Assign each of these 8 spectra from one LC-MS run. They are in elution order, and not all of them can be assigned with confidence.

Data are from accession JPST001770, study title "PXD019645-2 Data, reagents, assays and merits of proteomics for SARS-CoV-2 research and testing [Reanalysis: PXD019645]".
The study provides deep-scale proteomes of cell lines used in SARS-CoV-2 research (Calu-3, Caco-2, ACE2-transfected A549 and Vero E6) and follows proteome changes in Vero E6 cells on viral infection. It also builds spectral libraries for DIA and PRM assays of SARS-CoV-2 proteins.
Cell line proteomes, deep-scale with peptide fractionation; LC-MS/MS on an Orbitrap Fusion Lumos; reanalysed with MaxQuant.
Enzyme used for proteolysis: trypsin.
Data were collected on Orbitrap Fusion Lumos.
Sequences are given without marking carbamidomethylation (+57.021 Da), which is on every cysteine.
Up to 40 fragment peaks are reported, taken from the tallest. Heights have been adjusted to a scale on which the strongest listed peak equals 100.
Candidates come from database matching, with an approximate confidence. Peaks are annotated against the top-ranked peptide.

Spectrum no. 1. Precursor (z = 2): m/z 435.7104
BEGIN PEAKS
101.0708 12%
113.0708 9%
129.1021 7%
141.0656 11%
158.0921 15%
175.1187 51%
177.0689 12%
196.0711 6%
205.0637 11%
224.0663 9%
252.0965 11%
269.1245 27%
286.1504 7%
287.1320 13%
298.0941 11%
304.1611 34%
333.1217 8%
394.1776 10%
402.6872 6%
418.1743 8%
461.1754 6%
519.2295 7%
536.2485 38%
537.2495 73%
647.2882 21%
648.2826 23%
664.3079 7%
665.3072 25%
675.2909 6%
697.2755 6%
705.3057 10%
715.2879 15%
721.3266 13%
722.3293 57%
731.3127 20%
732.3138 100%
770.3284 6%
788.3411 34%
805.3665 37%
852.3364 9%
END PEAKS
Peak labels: 298.0941 (b(2) +CH), 129.1021 (y(1)-H2O)
Call: CHLSPEK
Estimated confidence: 60%

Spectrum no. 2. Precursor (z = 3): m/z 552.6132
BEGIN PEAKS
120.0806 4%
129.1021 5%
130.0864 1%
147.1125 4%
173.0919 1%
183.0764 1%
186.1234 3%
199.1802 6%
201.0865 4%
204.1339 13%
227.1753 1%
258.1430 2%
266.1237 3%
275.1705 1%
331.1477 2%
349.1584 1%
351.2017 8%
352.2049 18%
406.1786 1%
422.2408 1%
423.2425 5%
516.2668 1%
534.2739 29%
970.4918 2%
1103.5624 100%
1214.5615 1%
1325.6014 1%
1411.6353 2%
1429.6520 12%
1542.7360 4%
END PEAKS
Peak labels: 147.1125 (y(1) +K), 275.1705 (y(2) +Q), 970.4918 (y(8)), 1214.5615 (y(10) +ED), 1429.6520 (y(12) +SQ), 1542.7360 (y(13) +L), 227.1753 (b(2) +LL), 129.1021 (y(1)-H2O), 130.0864 (y(1)-NH3), 258.1430 (y(2)-NH3), 1325.6014 (y(11)-NH3), 1411.6353 (y(12)-H2O), 199.1802 (a(2))
Call: LLSQEDHDKDTVQK
Estimated confidence: 90%

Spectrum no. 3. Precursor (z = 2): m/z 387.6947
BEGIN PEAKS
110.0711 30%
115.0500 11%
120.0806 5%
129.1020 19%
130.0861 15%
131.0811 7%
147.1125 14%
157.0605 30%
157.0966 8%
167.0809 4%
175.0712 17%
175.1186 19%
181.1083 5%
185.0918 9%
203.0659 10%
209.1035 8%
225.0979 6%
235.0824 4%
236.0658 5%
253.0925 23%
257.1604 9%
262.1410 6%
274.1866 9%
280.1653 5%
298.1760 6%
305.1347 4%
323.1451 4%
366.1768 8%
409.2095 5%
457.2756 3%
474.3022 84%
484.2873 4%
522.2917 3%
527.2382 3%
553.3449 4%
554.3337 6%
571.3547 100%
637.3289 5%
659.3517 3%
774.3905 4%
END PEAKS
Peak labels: 147.1125 (y(1) +K), 527.2382 (b(5)), 129.1020 (y(1)-H2O), 130.0861 (y(1)-NH3)
Call: (pyro)-QVVCGTK
Estimated confidence: 90%

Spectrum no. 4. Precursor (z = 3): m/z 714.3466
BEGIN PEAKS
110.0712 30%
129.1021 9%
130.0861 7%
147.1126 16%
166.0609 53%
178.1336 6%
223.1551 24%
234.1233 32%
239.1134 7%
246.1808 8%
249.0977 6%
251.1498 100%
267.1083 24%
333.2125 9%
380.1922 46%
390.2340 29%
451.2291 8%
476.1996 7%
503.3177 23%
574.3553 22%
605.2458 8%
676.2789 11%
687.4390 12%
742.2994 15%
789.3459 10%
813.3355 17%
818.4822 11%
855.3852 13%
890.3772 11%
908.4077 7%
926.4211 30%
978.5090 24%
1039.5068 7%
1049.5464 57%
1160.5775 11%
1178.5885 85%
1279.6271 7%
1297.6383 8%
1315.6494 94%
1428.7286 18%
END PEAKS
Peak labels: 789.3459 (y(7)), 890.3772 (y(8) +T), 926.4211 (b(9)), 1039.5068 (b(10) +L), 908.4077 (b(9)-H2O), 110.0712 (immonium H)
Call: LGGHCLNSSLLVTGQPCGDR
Estimated confidence: 60%

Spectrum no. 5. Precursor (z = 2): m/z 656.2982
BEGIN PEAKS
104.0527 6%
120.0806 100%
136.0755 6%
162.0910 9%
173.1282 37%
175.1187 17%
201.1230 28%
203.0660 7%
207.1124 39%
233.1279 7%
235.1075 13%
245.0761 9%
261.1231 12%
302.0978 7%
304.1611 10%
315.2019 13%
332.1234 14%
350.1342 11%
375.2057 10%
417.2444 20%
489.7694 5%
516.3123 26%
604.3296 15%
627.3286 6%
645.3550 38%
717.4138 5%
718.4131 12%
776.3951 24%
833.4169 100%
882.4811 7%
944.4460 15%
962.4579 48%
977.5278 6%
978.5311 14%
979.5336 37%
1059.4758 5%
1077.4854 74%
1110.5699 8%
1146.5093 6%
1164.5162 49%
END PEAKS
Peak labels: 175.1187 (y(1) +R), 304.1611 (y(2) +E), 417.2444 (y(3) +I), 516.3123 (y(4) +V), 645.3550 (y(5) +E), 776.3951 (y(6) +M), 833.4169 (y(7) +G), 962.4579 (y(8) +E), 1077.4854 (y(9) +D), 1164.5162 (y(10) +S), 235.1075 (b(2) +FS), 350.1342 (b(3) +D), 944.4460 (y(8)-H2O), 1059.4758 (y(9)-H2O), 1146.5093 (y(10)-H2O), 332.1234 (b(3)-H2O), 207.1124 (a(2)), 203.0660 (int(SD)), 245.0761 (int(DE)), 302.0978 (int(DEG)), 104.0527 (immonium M), 120.0806 (immonium F)
Call: FSDEGMEVIER
Estimated confidence: 99%

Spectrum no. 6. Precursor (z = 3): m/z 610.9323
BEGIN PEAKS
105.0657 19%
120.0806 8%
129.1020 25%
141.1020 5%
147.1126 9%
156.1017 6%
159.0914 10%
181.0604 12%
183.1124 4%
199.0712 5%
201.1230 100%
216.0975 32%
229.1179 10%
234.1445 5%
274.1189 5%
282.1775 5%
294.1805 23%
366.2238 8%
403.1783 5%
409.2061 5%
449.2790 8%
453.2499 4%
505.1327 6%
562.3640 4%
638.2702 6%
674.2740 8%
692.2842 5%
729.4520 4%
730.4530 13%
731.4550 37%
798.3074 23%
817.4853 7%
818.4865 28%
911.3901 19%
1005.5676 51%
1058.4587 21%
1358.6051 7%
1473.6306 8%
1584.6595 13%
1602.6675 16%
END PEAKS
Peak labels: 147.1126 (y(1) +K), 294.1805 (y(2) +F), 409.2061 (y(3) +D), 638.2702 (y(5) +ND), 798.3074 (y(6) +C), 911.3901 (y(7) +I), 1058.4587 (y(8) +F), 1358.6051 (y(11) +GDK), 1473.6306 (y(12) +D), 1602.6675 (y(13) +E), 229.1179 (b(2) +DI), 129.1020 (y(1)-H2O), 1584.6595 (y(13)-H2O), 201.1230 (a(2)), 274.1189 (int(IC)), 505.1327 (int(CNDD)), 120.0806 (immonium F)
Call: DIEDGDKFICNDDFK
Estimated confidence: 99%

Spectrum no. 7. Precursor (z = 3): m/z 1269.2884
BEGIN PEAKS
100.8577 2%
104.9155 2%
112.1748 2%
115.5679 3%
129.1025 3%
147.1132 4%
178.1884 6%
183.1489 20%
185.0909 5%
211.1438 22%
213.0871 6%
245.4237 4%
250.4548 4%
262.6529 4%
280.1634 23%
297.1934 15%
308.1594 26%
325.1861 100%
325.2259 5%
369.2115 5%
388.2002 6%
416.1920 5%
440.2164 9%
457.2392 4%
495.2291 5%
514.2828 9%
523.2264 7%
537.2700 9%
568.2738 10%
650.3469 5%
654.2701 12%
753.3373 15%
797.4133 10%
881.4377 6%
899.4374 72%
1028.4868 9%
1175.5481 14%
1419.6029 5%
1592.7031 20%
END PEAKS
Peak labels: 147.1132 (y(1) +K), 514.2828 (y(4) +HMV), 899.4374 (y(8)), 1028.4868 (y(9) +E), 1175.5481 (y(10) +F), 753.3373 (y(13)²⁺ +SNE), 1592.7031 (y(14) +S), 308.1594 (b(3) +(pyro)-QVP), 129.1025 (y(1)-H2O), 881.4377 (y(8)-H2O), 280.1634 (a(3)), 183.1489 (int(PL-CO)), 185.0909 (int(PS)), 211.1438 (int(PL)), 213.0871 (int(PD)), 325.1861 (int(PLN)), 369.2115 (int(PSLA)), 416.1920 (int(PGNF)), 440.2164 (int(LNPD)), 457.2392 (int(LNQT)), 523.2264 (int(PSNSH)), 537.2700 (int(PLNPD)), 568.2738 (int(PDLNQ)), 650.3469 (int(PLNPDL)), 654.2701 (int(PSNSHM))
Call: (pyro)-QVPLNPDLNQTKPGNFPSLAVSSNEFEPSNSHMVK
Estimated confidence: 60%

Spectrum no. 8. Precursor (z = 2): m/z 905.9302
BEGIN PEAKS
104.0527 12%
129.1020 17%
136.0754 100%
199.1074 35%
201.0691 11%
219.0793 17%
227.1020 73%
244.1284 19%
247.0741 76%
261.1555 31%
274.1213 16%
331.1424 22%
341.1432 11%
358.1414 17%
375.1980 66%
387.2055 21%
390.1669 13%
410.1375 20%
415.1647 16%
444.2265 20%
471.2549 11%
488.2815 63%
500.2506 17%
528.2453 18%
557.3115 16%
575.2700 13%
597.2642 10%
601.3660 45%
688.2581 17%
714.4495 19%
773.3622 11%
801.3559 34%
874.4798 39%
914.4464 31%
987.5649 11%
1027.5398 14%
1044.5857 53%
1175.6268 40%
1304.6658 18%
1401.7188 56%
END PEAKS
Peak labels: 261.1555 (y(2) +NK), 375.1980 (y(3) +N), 488.2815 (y(4) +I), 601.3660 (y(5) +I), 714.4495 (y(6) +I), 874.4798 (y(7) +C), 987.5649 (y(8) +L), 1044.5857 (y(9) +G), 1175.6268 (y(10) +M), 1304.6658 (y(11) +E), 1401.7188 (y(12) +P), 247.0741 (b(2) +MD), 410.1375 (b(3) +Y), 129.1020 (y(1)-H2O), 244.1284 (y(2)-NH3), 471.2549 (y(4)-NH3), 219.0793 (a(2)), 199.1074 (int(PE-CO)), 227.1020 (int(PE)), 274.1213 (int(LC)), 331.1424 (int(GLC)), 358.1414 (int(PEM)), 387.2055 (int(LCI)), 390.1669 (int(YPE)), 415.1647 (int(PEMG)), 444.2265 (int(GLCI)), 528.2453 (int(PEMGL)), 104.0527 (immonium M), 136.0754 (immonium Y)
Call: MDYPEMGLCIIINNK
Estimated confidence: 99%